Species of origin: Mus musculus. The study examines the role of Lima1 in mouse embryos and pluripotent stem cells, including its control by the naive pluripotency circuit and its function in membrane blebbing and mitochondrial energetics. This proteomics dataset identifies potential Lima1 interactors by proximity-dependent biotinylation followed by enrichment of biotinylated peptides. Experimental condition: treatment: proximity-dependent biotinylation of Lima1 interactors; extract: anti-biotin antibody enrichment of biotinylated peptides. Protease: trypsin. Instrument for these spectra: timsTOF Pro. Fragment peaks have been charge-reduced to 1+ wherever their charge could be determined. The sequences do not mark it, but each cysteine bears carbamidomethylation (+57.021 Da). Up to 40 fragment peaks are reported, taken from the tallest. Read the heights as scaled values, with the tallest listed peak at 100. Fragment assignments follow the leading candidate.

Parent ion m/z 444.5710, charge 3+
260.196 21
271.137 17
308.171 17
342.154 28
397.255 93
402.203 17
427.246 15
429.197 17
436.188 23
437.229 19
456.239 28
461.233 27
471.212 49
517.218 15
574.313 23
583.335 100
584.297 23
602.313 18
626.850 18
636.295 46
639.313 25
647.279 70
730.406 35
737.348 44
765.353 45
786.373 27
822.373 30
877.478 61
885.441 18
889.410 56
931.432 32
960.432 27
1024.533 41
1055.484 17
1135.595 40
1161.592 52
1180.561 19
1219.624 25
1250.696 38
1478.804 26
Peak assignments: 583.335 is y4 | 397.255 is y3 | 877.478 is y6 | 1161.592 is y8 | 471.212 is FWH internal | 1024.533 is y7 | 730.406 is y5 | 342.154 is GHF internal | 574.313 is a5 | 584.297 is b5-H2O | 260.196 is y2 | 437.229 is b4-H2O | 602.313 is b5 | 308.171 is b3
Candidate sequences: {"IGHFFFWHLK": "confident"}
Monoisotopic mass: 1330.6975 Da
Bond coverage: 7 of 9
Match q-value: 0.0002
Protein match: Phosphatidylinositol 4,5-bisphosphate 3-kinase catalytic subunit alpha isoform (Pik3ca, P42337)
Location: 663-672
Species: Mus musculus
Neutral mass: 1330.691 Da
Stretches of unproven order: I1-G2, L9-K10